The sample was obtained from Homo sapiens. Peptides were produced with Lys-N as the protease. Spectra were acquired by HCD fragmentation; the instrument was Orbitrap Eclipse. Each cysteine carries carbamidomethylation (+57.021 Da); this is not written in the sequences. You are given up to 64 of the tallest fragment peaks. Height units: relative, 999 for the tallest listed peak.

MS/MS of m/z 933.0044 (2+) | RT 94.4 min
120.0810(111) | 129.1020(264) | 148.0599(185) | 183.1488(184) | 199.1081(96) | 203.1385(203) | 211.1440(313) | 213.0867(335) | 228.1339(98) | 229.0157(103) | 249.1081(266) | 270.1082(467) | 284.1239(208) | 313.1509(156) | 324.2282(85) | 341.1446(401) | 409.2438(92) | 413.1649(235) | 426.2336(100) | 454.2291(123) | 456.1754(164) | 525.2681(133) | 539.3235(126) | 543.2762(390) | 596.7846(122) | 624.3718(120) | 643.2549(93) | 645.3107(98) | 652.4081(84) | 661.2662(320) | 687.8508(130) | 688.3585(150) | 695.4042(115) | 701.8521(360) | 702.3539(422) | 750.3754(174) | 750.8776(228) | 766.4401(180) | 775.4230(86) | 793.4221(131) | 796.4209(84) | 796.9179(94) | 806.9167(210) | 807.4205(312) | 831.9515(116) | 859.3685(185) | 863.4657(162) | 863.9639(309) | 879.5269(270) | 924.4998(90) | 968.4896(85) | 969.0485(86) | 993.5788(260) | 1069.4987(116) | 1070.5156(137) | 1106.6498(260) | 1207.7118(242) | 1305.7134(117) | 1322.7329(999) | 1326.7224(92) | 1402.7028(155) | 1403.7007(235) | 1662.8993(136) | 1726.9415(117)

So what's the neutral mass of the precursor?
Result 1863.994 Da; calc: (m/z − 1.00728) × 2.

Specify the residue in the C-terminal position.
It is alanine (A).

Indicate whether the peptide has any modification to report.
No, none to report.

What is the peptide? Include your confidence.
KLLGPDAAINLTDPDGALA (confidence 99%)

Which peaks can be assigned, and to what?
y2 at 203.1385, internal-GPD at 270.1082, internal-PDA at 284.1239, internal-GPDA at 341.1446, internal-PDGAL at 454.2291, y6-H2O at 525.2681, y6 at 543.2762, b6 at 624.3718, b7 at 695.4042, b8 at 766.4401, b16^2 at 796.4209, b16^2 isotope at 796.9179, b17^2 at 831.9515, b9 at 879.5269, p-NH3^2 at 924.4998, b10 at 993.5788, b11 at 1106.6498, b12 at 1207.7118, b13-NH3 at 1305.7134, b13 at 1322.7329, b17 at 1662.8993
Likely also present: KLTQDSRM[+15.9949]ESPIPILPLPTPDAETE, 3+, precursor 932.14. Ions: y1 at 148.0599, y2 at 249.1081, y6 at 661.2662, y8 at 859.3685, y10 at 1069.4987, b12 at 1402.7028